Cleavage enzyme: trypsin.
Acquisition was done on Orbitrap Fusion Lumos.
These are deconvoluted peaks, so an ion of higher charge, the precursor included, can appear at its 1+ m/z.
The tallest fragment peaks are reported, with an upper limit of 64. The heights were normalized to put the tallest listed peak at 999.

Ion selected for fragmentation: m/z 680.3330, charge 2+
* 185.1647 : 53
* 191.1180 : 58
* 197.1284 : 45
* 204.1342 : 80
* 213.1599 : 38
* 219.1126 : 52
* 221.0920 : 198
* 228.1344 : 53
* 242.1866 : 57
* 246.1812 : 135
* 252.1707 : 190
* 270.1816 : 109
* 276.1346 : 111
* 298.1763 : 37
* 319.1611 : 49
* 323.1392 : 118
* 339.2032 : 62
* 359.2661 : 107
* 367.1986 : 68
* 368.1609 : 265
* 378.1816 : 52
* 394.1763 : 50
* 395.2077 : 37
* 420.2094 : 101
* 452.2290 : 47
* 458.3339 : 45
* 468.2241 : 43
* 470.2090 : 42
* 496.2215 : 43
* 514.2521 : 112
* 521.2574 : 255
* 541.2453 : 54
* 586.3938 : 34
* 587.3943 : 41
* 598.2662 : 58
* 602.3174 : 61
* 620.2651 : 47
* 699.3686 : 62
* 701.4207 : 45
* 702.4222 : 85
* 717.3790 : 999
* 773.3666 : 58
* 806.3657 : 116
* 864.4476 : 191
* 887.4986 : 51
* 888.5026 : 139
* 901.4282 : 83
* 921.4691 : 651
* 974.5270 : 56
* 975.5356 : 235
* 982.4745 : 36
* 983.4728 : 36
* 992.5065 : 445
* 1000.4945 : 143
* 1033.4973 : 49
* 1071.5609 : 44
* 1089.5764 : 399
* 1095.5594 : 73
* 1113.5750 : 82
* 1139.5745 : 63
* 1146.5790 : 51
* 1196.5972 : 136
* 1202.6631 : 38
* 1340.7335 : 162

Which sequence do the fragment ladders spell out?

For the precursor at m/z 680.3330 in charge state 2+, the neutral mass is 1358.651 Da.

y ladder as read from the C-terminus, with water plus a proton (19.018) as the base:
y2 204.1342: +185.1164 = a gap that may be G + K (this step gives no order)
y3 319.1611: +115.0269 = D
y4 420.2094: +101.0483 = T
y5 521.2574: +101.0480 = T
y7 717.3790: +196.1216 = a gap that may be P + V (this step gives no order)
y8 864.4476: +147.0686 = F
y9 921.4691: +57.0215 = G
y10 992.5065: +71.0374 = A
y11 1139.5745: +147.0680 = F
y12 1196.5972: +57.0227 = G
Subtracting the last y ion from MH+: 163.06 = Y

We read the b series from the N-terminus, starting from a proton (1.007):
b2 221.0920: +220.0847 = a gap that may be G + Y (this step gives no order)
b3 368.1609: +147.0689 = F
b 496.2215: +128.0606 = a gap that may be Q, or A + G (this step gives no order)

Partial sequence: YGFAGF<196.1216>TTD<185.1164>.

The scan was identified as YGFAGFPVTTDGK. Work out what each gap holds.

Gap 196.1216 -> PV (196.121)
Gap 185.1164 -> GK (185.116)
The peptide's calculated mass is 1358.651 Da.

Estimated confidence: very high, 99%
Fragment assignments:
y2 204.1342
y3 319.1611
y4 420.2094
y5 521.2574
y7 717.3790
y8 864.4476
y9 921.4691
y10 992.5065
y11 1139.5745
y12 1196.5972
b2 221.0920
b3 368.1609
b5 496.2215
y6-H2O 602.3174
y7-H2O 699.3686
y9-H2O(2+) 452.2290
a5 468.2241
int. FA-CO 191.1180
int. PV 197.1284
int. FA 219.1126
int. GFA 276.1346
int. PVT 298.1763
int. PVTTD 514.2521